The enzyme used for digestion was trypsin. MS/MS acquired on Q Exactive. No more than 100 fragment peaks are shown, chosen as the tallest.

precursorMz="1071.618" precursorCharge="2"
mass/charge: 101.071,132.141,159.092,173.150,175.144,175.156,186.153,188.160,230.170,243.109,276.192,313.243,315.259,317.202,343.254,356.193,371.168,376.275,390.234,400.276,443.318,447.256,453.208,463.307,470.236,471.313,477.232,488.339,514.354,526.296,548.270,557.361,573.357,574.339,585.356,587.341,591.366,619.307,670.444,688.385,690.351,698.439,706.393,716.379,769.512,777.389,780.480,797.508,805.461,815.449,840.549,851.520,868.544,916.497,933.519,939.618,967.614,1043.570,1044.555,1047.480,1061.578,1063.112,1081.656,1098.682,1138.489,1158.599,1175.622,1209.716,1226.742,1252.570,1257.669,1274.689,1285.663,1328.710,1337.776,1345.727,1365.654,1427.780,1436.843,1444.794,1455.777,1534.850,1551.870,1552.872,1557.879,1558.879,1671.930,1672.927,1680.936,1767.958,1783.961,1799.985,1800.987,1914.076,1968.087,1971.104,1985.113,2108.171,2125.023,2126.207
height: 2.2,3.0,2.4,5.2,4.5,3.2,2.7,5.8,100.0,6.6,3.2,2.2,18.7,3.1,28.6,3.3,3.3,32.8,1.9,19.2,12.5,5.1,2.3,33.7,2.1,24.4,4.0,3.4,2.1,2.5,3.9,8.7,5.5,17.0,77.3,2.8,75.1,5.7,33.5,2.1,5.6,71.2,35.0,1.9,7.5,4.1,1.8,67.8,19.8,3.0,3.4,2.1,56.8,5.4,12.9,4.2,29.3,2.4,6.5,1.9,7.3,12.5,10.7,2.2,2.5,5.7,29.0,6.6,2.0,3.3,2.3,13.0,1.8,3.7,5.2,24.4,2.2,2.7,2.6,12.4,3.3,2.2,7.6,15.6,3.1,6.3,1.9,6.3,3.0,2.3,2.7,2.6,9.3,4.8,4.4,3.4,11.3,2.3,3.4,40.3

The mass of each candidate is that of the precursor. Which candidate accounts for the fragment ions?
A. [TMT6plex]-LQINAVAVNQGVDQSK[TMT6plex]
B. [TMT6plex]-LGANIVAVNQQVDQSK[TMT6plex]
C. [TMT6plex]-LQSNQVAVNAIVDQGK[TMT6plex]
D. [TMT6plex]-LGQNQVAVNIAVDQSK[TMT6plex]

Answer: B
How many b and y ions match? 16 for A, 27 for B, 5 for C and 11 for D.

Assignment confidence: confident
What each peak is:
* 230.170 = tag ion
* 585.356 = b4
* 591.366 = y3
* 698.439 = b5
* 797.508 = b6
* 868.544 = b7
* 706.393 = y4
* 463.307 = y2
* 670.444 = a5
* 376.275 = y1
* 967.614 = b8
* 1175.622 = y8
* 343.254 = b1
* 471.313 = b3
* 1345.727 = y10
* 805.461 = y5
* 400.276 = b2
* 315.259 = a1
* 574.339 = y3-17
* 1274.689 = y9
* 933.519 = y6
* 443.318 = a3
* 1063.112 = precursor-17^2+
* 1444.794 = y11
* 1081.656 = b9
* 557.361 = a4
* 1551.870 = b13
* 769.512 = a6
* 1061.578 = y7
* 1209.716 = b10
* 243.109 = int. NQ
* 1044.555 = y7-17
* 1158.599 = y8-17
* 573.357 = y3-18
* 916.497 = y6-17
* 1337.776 = b11
* 939.618 = a8
* 1328.710 = y10-17
* 840.549 = a7
* 356.193 = int. QQV
* 371.168 = int. NQQ
* 1557.879 = y12
* 1427.780 = y11-17
* 1799.985 = y15
* 1436.843 = b12
* 1043.570 = y7-18
* 1257.669 = y9-17
* 1534.850 = b13-17
* 101.071 = imm Q
* 470.236 = int. VNQQ
* 688.385 = y4-18
* 851.520 = b7-17
* 1671.930 = y13
* 780.480 = b6-17